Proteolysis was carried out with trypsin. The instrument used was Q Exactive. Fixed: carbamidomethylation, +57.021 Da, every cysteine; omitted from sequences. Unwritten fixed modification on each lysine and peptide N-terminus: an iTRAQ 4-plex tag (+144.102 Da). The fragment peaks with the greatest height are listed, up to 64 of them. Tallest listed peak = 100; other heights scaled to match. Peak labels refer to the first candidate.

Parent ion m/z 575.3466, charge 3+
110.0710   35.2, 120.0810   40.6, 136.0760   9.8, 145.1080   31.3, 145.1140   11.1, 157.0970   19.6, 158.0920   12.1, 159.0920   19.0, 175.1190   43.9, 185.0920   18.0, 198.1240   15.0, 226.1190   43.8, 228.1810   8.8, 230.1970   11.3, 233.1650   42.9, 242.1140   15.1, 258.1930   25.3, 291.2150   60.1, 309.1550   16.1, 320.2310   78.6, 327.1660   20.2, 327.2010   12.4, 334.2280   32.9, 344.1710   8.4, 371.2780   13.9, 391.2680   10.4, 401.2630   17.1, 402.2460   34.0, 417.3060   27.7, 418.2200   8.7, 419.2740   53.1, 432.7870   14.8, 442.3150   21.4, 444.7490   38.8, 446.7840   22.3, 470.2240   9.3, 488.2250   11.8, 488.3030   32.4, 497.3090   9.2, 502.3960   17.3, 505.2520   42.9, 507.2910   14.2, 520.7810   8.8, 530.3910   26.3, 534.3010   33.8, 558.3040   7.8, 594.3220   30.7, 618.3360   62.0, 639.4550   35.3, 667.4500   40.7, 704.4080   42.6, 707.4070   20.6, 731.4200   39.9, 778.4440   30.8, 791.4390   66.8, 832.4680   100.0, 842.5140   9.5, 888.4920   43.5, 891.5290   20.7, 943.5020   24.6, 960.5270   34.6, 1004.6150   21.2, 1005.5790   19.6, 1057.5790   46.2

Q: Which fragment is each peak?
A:
Imm-H 110.07
whole tag 145.11
y1-NH3 158.09
Imm-W 159.09
y1 175.12
PQ-CO internal 198.12
PQ internal 226.12
PQT-H2O internal 309.16
PQT internal 327.17
b3²⁺ 334.23
y2-NH3 344.17
b1 417.31
y3 418.22
b5²⁺ 446.78
y4-NH3 488.23
b6-H2O²⁺ 488.30
b6²⁺ 497.31
a2 502.40
y4 505.25
y9-NH3²⁺ 520.78
b2 530.39
y5 618.34
a3 639.46
b3 667.45
y6 731.42
y7 832.47
y8-NH3 943.50
y8 960.53
y9 1057.58

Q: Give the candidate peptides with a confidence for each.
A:
  KIHPQTIISGWR - 99%

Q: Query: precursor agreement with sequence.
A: The m/z should be 575.3452 in theory, so the error is +2.5 ppm.

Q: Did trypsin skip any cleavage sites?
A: Cleavage did not occur after K1; the total is 1.